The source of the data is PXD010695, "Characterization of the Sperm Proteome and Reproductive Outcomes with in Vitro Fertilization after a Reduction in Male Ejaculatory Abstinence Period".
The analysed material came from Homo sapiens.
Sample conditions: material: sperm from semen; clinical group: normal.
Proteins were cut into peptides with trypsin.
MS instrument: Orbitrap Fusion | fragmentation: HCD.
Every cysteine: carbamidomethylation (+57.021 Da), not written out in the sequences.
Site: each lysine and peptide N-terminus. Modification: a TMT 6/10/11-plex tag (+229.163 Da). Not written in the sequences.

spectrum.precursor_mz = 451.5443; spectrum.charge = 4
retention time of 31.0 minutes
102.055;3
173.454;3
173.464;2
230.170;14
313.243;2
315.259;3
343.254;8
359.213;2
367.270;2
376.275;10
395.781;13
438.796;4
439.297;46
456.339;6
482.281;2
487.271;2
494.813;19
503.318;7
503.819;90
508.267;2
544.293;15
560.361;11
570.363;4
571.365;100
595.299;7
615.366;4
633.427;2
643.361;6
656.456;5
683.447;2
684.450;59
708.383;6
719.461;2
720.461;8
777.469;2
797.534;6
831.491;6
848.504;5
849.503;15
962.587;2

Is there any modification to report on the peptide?
Negative.

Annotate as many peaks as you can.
{"376.275": "y(1)", "367.270": "y(2)++", "395.781": "y(3)++", "439.297": "y(4)++", "503.819": "y(5)++", "560.361": "y(6)++", "343.254": "b(1)", "456.339": "b(2)", "571.365": "b(3)", "684.450": "b(4)", "797.534": "b(5)", "494.813": "y(5)-H2O++", "315.259": "a(1)", "656.456": "a(4)", "102.055": "imm E", "230.170": "tag ion"}

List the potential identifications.
ILDLIESGKK (99%)
Probably co-isolated: EQGVLSFWR (3+, m/z 450.92): b(2) 487.271, y(3) 508.267, b(3) 544.293, y(4) 595.299, b(4) 643.361, y(5) 708.383